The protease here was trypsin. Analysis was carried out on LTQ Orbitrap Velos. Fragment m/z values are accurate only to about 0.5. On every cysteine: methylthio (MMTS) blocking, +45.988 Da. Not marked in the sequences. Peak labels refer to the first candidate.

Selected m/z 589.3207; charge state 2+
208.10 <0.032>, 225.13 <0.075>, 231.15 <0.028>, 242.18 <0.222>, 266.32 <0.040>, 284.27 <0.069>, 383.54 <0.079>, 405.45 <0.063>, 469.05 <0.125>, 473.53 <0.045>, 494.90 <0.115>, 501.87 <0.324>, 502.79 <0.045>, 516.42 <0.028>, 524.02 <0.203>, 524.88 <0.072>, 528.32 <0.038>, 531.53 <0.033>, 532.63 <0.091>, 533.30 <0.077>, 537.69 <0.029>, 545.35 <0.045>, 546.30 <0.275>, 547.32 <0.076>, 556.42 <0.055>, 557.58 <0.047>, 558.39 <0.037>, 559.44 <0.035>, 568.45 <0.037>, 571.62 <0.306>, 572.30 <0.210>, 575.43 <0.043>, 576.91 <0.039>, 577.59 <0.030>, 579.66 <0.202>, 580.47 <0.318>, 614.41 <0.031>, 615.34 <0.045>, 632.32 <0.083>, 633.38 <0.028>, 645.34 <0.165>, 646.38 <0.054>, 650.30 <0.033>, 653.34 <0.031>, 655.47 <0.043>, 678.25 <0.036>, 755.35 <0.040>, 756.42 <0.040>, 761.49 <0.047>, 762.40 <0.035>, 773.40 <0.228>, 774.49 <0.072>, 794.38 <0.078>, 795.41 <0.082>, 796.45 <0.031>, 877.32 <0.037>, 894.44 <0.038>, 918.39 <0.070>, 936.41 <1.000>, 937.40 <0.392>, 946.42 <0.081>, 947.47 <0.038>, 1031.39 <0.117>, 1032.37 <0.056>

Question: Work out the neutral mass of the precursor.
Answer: Neutral mass = 2 × (m/z − 1.00728) = 1176.627 Da.

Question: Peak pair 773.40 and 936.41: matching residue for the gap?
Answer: The gap comes to 163.01. The residue that fits is tyrosine (Y), residue mass 163.06.

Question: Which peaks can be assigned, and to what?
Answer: {"284.27": "y2", "546.30": "y4", "645.34": "y5", "773.40": "y6", "936.41": "y7", "469.05": "y7++", "532.63": "y8++", "242.18": "b2", "533.30": "b4", "632.32": "b5", "795.41": "b6", "894.44": "b7", "1031.39": "b8", "528.32": "y4-H2O", "756.42": "y6-NH3", "225.13": "b2-NH3", "614.41": "b5-H2O", "615.34": "b5-NH3", "580.47": "precursor-H2O++", "547.32": "y4 iso1", "633.38": "b5 iso1", "646.38": "y5 iso1", "774.49": "y6 iso1", "796.45": "b6 iso1", "937.40": "y7 iso1", "1032.37": "b8 iso1"}

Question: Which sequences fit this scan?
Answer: LQYQVYVHK
P(correct): 99%
Lower-ranked matches: -

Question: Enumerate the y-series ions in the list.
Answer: y2, y4, y5, y6, y7 and y8.

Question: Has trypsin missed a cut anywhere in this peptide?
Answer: It has none.